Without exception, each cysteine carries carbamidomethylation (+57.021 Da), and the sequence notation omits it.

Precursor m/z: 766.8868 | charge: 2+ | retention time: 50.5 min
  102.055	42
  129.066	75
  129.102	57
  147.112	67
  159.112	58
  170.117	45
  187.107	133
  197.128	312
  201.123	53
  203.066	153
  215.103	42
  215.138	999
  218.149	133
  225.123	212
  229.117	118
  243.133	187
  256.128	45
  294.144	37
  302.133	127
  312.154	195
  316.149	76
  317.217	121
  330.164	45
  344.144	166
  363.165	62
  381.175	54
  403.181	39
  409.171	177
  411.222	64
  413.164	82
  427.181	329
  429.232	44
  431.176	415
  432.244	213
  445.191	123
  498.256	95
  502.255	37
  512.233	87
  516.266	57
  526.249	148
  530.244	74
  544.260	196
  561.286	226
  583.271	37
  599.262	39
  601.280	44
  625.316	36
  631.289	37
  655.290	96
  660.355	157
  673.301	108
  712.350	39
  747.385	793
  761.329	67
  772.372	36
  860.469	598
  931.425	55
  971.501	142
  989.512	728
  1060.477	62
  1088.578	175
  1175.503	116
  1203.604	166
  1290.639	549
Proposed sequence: EISDVEISVEDVAK
ID confidence: confident
Mods: none
Elemental formula: C65H109N15O27
Theoretical neutral mass: 1531.7617 Da
Mass error: -1.8 ppm
Intensity explained: 80%
Bonds covered: 12 of 13
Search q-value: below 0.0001
Organism: Mus musculus
Order not fixed by the main ion series: E1-I2
Marked peaks:
* 147.112 = y1
* 218.149 = y2
* 317.217 = y3
* 432.244 = y4
* 561.286 = y5
* 660.355 = y6
* 747.385 = y7
* 860.469 = y8
* 989.512 = y9
* 1088.578 = y10
* 1203.604 = y11
* 1290.639 = y12
* 243.133 = b2
* 330.164 = b3
* 445.191 = b4
* 544.260 = b5
* 673.301 = b6
* 129.102 = y1-H2O
* 201.123 = y2-NH3
* 971.501 = y9-H2O
* 225.123 = b2-H2O
* 312.154 = b3-H2O
* 427.181 = b4-H2O
* 526.249 = b5-H2O
* 655.290 = b6-H2O
* 102.055 = a1
* 215.138 = a2
* 516.266 = a5
* 203.066 = internal SD
* 215.103 = internal DV
* 229.117 = internal VE
* 302.133 = internal SDV
* 316.149 = internal ISD
* 344.144 = internal DVE
* 429.232 = internal VEIS
* 431.176 = internal SDVE
Another precursor seems to contribute: VSGLDEGLMYEYR (2+), giving b2 187.107, b6 601.280, y5 761.329, y7 931.425, y8 1060.477, y9 1175.503

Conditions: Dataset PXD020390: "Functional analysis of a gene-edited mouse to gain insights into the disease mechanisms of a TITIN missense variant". The sample under study is from Mus musculus. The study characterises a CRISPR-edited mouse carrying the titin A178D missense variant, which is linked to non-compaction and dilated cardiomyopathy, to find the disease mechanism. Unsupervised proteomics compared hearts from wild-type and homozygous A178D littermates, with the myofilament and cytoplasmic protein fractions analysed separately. Recorded for this sample: material: heart. Protease for the digest: trypsin. The measurements were made on Q Exactive.